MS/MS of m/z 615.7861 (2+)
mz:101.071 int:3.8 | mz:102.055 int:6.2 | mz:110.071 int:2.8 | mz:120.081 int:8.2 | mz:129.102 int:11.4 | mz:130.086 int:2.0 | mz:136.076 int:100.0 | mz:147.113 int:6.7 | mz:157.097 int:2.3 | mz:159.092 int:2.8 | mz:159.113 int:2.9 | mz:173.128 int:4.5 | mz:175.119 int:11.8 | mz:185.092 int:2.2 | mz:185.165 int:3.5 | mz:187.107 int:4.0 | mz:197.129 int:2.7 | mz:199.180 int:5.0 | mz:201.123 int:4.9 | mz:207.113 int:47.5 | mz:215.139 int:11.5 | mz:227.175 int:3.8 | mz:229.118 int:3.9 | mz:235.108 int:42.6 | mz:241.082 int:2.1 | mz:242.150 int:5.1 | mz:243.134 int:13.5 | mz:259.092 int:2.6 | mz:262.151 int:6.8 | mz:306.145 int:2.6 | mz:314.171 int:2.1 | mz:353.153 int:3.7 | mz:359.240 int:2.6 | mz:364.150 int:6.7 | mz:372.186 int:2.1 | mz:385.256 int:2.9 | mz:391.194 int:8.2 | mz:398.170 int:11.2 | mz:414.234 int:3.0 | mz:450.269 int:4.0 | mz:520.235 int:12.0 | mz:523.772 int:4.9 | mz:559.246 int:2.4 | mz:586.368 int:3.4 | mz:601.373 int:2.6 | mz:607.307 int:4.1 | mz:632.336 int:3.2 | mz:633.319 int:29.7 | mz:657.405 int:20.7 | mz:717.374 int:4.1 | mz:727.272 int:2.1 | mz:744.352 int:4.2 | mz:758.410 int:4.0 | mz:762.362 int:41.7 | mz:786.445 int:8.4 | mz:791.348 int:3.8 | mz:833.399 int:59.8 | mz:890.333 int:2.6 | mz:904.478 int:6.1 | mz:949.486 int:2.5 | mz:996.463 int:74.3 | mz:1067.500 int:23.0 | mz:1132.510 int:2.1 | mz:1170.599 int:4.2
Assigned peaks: [(175.119, "y1 +R"), (262.151, "y2 +S"), (391.194, "y3 +E"), (520.235, "y4 +E"), (633.319, "y5 +L"), (762.362, "y6 +E"), (833.399, "y7 +A"), (996.463, "y8 +Y"), (1067.500, "y9 +A"), (235.108, "b2 +YA"), (398.170, "b3 +Y"), (744.352, "y6-H2O"), (207.113, "a2"), (215.139, "EL-CO internal"), (241.082, "EE-H2O internal"), (243.134, "EL internal"), (259.092, "EE internal"), (306.145, "AYA internal"), (314.171, "AEL internal"), (364.150, "YAE internal"), (102.055, "immonium E"), (136.076, "immonium Y")]
Peptide call: YAYAELEESR, 0.99
Formula: C54H79N13O20 | Mass error: +1.0 ppm | Intensity explained: 74% | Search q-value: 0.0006 | Measured neutral mass: 1229.558 Da

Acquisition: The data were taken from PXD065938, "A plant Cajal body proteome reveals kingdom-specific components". The sample comes from Nicotiana benthamiana. Experimental condition: material: leaf nuclear fractions and isolated Cajal bodies; extract: fluorescence-activated sorted nuclei and particles, crosslink reversed; method: label-free, Orbitrap Exploris 480, top20 HCD; pooled peak list. Cleaved with trypsin. Peaks come from MaxQuant's processed lists, in which most multiply charged fragments are given as 1+.